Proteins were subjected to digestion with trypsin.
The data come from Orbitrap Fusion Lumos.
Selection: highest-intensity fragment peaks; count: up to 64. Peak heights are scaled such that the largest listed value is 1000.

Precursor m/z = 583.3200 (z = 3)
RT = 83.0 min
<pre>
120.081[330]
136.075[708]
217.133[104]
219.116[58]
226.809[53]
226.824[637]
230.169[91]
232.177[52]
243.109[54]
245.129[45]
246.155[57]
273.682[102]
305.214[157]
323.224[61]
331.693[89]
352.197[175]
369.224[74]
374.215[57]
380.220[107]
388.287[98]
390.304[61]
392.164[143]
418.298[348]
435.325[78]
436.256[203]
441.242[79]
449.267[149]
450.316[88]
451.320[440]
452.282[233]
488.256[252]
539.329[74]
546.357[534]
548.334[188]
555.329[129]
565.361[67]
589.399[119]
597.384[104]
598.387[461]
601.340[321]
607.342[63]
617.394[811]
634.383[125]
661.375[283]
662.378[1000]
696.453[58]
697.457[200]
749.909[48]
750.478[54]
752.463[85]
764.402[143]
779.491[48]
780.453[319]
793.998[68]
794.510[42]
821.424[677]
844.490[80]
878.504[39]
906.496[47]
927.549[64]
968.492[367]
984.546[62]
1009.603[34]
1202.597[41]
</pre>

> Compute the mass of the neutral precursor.
1746.938 Da [(m/z − 1.00728) × 3].

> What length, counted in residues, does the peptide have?
Length: 12 residues.

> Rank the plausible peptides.
1. [+304.2071]-LQAYFGYLNQAR (confidence 0.99)

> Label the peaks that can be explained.
- 246.155: y2
- 374.215: y3
- 488.256: y4
- 601.340: y5
- 764.402: y6
- 821.424: y7
- 968.492: y8
- 1202.597: y10
- 418.298: b1
- 546.357: b2
- 617.394: b3
- 780.453: b4
- 984.546: b6
- 390.304: a1
- 589.399: a3
- 752.463: a4
- 243.109: internal NQ
- 120.081: F immonium
- 136.075: Y immonium
- 305.214: cleaved tag